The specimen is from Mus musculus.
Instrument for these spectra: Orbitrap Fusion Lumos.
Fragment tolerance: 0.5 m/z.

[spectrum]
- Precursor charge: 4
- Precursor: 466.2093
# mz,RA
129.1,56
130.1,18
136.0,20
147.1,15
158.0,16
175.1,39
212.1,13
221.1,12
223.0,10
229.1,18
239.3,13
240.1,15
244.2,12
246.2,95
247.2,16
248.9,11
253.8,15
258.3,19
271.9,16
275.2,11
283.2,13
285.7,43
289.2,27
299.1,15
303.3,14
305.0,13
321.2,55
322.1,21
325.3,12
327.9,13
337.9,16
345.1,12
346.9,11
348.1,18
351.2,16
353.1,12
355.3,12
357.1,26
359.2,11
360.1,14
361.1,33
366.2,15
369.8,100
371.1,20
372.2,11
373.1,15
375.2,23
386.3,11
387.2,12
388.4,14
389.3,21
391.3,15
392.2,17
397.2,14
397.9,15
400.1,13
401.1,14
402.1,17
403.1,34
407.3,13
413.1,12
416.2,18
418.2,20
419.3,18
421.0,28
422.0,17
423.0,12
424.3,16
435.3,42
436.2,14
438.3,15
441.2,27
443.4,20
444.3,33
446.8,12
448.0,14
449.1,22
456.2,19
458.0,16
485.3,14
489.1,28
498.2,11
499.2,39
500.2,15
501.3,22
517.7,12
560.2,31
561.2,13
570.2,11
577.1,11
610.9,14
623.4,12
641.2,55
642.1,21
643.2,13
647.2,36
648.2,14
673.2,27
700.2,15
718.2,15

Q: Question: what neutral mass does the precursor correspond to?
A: 1860.808 Da; that is (m/z − 1.00728) times 4.

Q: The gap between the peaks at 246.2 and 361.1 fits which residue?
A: The gap amounts to 114.9; the matching residue is aspartate (D) at residue mass 115.0.

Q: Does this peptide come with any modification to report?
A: Affirmative: oxidation on M1 and oxidation on M9.

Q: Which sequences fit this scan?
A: M[Oxidation]RHEAPMQM[Oxidation]ASAQDAR
Assignment confidence: 0.98
Other candidates: -

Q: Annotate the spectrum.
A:
175.1 → y1
246.2 → y2
285.7 → b4++
321.2 → b5++
361.1 → y3
369.8 → b6++
413.1 → a3
435.3 → b7++
441.2 → b3
489.1 → y4
499.2 → b8++
560.2 → y5
561.2 → y5 M+1
570.2 → b4
641.2 → b5
642.1 → b5 M+1
647.2 → y6
648.2 → y6 M+1

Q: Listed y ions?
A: y1, y2, y3, y4, y5 and y6.